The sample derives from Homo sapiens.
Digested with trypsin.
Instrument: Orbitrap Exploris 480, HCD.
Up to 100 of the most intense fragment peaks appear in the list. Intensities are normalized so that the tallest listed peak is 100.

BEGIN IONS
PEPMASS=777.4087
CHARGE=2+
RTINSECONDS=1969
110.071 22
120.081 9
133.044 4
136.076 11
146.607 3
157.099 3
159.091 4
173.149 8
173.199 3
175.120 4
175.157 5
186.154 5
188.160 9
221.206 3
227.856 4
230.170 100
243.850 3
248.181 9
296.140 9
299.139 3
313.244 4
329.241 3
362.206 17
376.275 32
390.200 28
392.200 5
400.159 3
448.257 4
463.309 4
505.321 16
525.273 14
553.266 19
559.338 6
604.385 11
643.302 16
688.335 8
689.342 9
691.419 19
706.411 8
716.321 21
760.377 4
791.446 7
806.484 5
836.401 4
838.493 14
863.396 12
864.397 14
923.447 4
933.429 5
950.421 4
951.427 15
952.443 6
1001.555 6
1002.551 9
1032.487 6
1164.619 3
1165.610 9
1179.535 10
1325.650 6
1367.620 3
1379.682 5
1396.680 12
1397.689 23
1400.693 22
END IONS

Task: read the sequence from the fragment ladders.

The precursor ion at m/z 777.4087 carries charge 2+, so its neutral mass is 1552.803 Da.

y ions, from the C-terminus, starting at water plus a proton (19.018):
y1 376.275: +357.257 = K(+229.16)
y2 505.321: +129.046 = E
y3 604.385: +99.064 = V
y4 691.419: +87.034 = S
y5 838.493: +147.074 = F
y6 1001.555: +163.062 = Y
y7 1164.619: +163.064 = Y
Intact peptide (MH+) less the final y ion: 389.19 = C(+57.02) with the terminal +229.16

Reading the b ions from the N-terminus, with a proton (1.007) as the start:
b1 390.200: +389.193 = C(+57.02) with the terminal +229.16
b2 553.266: +163.066 = Y
b3 716.321: +163.055 = Y
b4 863.396: +147.075 = F
b5 950.421: +87.025 = S
Subtract the last b ion from the whole peptide (MH+, less water): 585.38 = an unread stretch

The assignment is [+229.1629]-C[+57.0215]YYFSVEK[+229.1629], and calculation gives its mass as 1552.800 Da.

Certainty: 99%
Peak annotations: y1+ 376.275, y2+ 505.321, y3+ 604.385, y4+ 691.419, y5+ 838.493, y6+ 1001.555, y7+ 1164.619, b1+ 390.200, b2+ 553.266, b3+ 716.321, b4+ 863.396, b5+ 950.421, a1+ 362.206, a2+ 525.273, a3+ 688.335, imm(F) 120.081, imm(C(cam)) 133.044, imm(Y) 136.076, cleaved tag 230.170